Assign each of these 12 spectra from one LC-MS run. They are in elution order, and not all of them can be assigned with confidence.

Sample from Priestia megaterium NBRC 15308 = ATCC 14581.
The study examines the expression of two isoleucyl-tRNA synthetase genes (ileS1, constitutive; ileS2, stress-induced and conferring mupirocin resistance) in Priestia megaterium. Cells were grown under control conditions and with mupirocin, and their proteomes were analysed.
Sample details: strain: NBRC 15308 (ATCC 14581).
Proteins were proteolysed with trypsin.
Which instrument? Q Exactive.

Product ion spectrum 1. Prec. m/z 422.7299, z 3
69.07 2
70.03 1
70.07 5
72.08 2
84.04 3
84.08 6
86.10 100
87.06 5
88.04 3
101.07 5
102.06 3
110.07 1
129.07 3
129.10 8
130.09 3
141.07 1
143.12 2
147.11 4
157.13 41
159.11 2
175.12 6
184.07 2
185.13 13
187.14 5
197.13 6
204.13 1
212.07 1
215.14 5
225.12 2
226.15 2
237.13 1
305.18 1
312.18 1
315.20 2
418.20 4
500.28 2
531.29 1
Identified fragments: no ion series assigned
Peptide candidates: no reliable match

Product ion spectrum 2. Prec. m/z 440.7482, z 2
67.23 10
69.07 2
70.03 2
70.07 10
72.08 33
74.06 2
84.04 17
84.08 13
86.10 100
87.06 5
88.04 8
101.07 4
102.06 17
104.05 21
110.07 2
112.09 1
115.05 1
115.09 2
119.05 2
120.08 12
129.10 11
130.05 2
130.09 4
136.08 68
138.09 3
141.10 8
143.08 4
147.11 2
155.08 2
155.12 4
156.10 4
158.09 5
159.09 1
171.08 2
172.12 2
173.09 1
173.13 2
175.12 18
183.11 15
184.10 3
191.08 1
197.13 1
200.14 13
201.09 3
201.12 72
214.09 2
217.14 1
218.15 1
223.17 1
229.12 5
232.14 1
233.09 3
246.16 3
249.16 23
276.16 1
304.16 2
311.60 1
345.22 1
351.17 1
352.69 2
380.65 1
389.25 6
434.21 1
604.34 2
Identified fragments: no ion series assigned
Peptide candidates: unassigned

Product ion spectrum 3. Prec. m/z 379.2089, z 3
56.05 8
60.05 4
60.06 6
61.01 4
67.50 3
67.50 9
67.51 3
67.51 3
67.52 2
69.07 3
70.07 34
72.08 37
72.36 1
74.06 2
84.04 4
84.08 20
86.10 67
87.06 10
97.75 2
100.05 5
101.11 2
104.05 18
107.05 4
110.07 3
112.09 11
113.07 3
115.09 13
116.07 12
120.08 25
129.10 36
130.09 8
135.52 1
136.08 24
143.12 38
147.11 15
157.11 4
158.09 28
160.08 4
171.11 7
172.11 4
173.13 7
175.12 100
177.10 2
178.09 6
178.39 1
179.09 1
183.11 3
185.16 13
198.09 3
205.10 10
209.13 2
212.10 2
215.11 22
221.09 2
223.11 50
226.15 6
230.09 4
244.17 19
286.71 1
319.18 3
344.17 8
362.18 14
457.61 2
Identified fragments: no ion series assigned
Peptide candidates: unknown

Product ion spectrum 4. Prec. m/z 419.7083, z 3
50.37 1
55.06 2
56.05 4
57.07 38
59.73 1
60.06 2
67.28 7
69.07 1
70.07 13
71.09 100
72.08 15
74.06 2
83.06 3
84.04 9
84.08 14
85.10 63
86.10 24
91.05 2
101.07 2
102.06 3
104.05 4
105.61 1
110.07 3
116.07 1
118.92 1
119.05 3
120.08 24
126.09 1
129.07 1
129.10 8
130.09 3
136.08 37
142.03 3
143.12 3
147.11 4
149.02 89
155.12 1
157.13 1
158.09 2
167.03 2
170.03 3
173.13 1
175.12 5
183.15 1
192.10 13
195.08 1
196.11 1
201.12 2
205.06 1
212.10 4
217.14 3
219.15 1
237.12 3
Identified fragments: no ion series assigned
Peptide candidates: unknown

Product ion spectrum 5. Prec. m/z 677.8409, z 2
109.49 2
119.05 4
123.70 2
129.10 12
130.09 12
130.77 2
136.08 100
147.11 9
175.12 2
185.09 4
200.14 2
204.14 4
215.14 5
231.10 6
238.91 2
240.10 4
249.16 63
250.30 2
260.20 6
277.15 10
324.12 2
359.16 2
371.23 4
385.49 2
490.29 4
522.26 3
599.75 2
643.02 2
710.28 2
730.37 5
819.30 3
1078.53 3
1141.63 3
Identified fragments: 136.08 (immonium Y); 249.16 (a2); 130.09 (y1-NH3); 129.10 (y1-H2O); 277.15 (b2); 147.11 (y1); 231.10 (TE internal); 260.20 (y2); 215.14 (LT internal); 371.23 (y3-H2O); 490.29 (y4); 1078.53 (y9); 359.16 (TEQ internal)
Peptide candidates:
  YLTTEQETELK (moderate, 70%)
  another sequence or form (very weak, 30%)

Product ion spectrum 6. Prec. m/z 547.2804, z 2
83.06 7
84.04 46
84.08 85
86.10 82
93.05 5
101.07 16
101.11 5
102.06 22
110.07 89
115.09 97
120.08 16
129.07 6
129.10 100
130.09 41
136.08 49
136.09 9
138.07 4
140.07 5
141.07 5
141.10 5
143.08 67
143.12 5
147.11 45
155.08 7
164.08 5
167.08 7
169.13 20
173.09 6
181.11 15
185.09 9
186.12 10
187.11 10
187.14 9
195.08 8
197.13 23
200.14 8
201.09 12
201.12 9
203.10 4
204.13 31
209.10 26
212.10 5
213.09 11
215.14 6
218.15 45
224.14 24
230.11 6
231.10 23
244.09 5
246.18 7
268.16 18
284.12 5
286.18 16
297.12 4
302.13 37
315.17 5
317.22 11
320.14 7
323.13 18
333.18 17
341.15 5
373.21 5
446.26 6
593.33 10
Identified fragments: 129.10 (y1-H2O); 115.09 (a2); 84.08 (immonium K-NH3); 86.10 (immonium L/I); 143.08 (b2); 84.04 (immonium E-H2O); 147.11 (y1); 218.15 (y2); 130.09 (y1-NH3); 302.13 (AET internal); 102.06 (immonium E); 333.18 (y3); 101.07 (immonium Q); 120.08 (immonium F); 593.33 (y5); 201.12 (y2-NH3); 200.14 (y2-H2O); 446.26 (y4); 315.17 (y3-H2O); 101.11 (immonium K); 284.12 (AET-H2O internal)
Peptide candidates:
  AAETQFLDAK (strong, 95%)
PTMs: none | Matched intensity: 57% | From protein: Lipoprotein (BG04_4503, A0A0B6AJR3) | Taxon: Priestia megaterium | Order not shown by the fragments: E3-Q5

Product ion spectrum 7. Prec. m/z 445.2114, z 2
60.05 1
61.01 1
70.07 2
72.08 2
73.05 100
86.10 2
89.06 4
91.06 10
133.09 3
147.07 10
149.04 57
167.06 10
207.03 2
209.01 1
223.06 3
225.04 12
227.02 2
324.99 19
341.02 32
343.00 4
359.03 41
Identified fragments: no ion series assigned
Peptide candidates: unidentified

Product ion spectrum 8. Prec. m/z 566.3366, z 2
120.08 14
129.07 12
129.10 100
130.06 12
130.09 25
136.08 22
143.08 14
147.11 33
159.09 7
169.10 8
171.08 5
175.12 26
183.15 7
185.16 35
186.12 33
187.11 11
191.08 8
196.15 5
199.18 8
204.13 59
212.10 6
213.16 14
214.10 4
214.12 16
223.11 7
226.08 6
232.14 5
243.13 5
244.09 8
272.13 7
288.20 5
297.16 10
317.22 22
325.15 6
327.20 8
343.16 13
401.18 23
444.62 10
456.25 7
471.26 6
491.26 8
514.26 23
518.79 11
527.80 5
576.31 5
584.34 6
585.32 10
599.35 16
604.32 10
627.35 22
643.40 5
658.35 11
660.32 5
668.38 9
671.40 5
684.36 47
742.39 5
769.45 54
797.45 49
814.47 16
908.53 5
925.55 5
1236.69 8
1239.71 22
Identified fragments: no ion series assigned
Peptide candidates: unidentified

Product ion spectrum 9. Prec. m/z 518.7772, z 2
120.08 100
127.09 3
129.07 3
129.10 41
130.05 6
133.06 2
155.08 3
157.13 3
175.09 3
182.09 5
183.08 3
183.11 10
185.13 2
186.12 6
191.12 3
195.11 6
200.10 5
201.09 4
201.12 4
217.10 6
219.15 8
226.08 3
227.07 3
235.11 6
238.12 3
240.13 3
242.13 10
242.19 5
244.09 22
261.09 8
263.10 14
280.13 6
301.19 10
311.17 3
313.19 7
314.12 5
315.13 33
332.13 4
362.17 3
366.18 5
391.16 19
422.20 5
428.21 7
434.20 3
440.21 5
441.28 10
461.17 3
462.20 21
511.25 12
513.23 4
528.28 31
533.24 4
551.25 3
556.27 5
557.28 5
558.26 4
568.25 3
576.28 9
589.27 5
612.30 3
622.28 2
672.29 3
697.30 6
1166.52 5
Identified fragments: no ion series assigned
Peptide candidates: no reliable match

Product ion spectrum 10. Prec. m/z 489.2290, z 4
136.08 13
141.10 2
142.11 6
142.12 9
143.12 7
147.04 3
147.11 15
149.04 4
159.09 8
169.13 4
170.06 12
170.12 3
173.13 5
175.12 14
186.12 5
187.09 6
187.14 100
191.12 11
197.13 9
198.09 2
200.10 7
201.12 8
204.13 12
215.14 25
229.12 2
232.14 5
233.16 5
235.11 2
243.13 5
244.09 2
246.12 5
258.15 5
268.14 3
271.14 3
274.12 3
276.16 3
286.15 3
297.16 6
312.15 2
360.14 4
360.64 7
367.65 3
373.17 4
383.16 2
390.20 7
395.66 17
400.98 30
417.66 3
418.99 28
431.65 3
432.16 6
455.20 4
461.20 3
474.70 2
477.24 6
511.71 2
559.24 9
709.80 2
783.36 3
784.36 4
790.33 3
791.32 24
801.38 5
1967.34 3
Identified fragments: no ion series assigned
Peptide candidates: no confident match

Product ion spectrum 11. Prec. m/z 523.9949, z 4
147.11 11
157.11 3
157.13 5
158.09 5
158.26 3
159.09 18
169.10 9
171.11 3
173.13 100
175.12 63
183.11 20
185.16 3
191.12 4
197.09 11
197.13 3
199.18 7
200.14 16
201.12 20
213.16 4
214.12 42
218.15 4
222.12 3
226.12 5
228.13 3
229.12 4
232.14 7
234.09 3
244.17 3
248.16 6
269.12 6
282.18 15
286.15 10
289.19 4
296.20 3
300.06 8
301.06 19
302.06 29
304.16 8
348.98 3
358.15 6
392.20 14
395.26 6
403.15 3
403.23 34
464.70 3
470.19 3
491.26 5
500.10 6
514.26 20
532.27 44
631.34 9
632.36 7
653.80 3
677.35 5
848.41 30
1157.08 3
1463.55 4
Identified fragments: no ion series assigned
Peptide candidates: no reliable match

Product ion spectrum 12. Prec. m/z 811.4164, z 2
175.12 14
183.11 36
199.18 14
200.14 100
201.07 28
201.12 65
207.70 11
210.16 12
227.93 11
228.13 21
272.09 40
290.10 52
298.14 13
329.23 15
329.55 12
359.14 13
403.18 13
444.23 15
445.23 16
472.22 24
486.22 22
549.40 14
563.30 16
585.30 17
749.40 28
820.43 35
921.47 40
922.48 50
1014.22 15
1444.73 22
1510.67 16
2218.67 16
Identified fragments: no ion series assigned
Peptide candidates: none found